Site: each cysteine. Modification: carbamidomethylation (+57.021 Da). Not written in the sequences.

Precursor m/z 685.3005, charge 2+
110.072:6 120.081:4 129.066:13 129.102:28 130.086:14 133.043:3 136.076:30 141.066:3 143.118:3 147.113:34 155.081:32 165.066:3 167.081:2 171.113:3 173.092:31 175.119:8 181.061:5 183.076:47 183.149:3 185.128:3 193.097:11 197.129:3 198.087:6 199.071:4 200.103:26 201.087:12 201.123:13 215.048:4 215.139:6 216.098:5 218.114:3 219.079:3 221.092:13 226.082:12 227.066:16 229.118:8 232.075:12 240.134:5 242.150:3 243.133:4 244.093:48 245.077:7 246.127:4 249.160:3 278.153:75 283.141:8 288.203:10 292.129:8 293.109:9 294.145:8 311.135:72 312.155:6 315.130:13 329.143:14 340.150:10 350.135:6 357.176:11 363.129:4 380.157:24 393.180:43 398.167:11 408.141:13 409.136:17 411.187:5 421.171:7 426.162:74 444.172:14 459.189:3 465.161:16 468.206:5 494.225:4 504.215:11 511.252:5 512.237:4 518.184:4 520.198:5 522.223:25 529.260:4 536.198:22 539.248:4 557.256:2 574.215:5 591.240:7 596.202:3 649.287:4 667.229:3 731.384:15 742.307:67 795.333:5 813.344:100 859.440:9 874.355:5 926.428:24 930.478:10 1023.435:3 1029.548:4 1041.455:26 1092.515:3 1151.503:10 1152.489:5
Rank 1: EAQDIAGYEDMK (prob. 99%)
PTMs: none
Elemental formula: C57H88N14O23S
Monoisotopic mass: 1368.5867 Da
Precursor mass error: -0.2 ppm
Intensity explained: 74%
Backbone bonds with an ion: 9 of 11
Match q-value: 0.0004
Source protein: Bis(5'-nucleosyl)-tetraphosphatase [asymmetrical] (LOC118265946, A0A2H1WF52)
Position in protein: 116-127
Organism: Spodoptera frugiperda
Neutral mass: 1368.586 Da
Residues the ladder does not order: E1-A2, G7-Y8
Peak identities:
129.066 int AG
129.102 y1-H2O
130.086 y1-NH3
136.076 Y immonium
147.113 y1
173.092 a2
183.076 b2-H2O
185.128 int IA
193.097 int GY-CO
200.103 int AQ
201.087 b2
201.123 int DI-CO
216.098 int QD-CO
221.092 int GY
227.066 int ED-H2O
229.118 int DI
242.150 int IAG
244.093 int QD
245.077 int ED
278.153 y2
292.129 int AGY
311.135 b3-H2O
315.130 int AQD
329.143 b3
350.135 int GYE
357.176 int QDI
393.180 y3
398.167 y7-H2O++
408.141 int YED
421.171 int AGYE
426.162 b4-H2O
444.172 b4
465.161 int GYED
504.215 y4-H2O
522.223 y4
529.260 a5
539.248 b5-H2O
557.256 b5
742.307 y6
795.333 y7-H2O
813.344 y7
926.428 y8
1023.435 y9-H2O
1041.455 y9
1151.503 y10-H2O
1152.489 y10-NH3

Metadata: Organisms in this study: Spodoptera frugiperda and Trichoplusia ni. Experimental condition: strain: Sf21; material: cells; extract: tryptic peptides, high pH reversed-phase prefractionated; method: MaxQuant Andromeda peak list, HCD FTMS. Proteins were proteolysed with trypsin. The peak lists were processed by MaxQuant, which moves fragments of known charge to their 1+ m/z.